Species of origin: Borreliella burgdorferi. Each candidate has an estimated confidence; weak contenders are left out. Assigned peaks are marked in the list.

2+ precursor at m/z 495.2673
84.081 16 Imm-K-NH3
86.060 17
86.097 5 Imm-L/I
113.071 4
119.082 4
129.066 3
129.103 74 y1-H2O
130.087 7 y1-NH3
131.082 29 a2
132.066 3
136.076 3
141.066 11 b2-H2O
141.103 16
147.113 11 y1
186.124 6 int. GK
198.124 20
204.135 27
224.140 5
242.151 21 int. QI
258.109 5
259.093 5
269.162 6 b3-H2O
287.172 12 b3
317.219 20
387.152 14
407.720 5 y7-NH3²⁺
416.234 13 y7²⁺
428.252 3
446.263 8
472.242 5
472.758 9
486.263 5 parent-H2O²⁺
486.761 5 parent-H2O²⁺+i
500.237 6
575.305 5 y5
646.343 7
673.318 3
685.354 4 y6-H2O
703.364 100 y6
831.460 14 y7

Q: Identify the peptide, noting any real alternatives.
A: TGKQIEAN(deam)K
How sure: 0.98

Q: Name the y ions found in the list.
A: y1, y5, y6 and y7.

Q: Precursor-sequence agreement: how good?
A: m/z calculated: 495.2667. Resulting error: +1.1 ppm.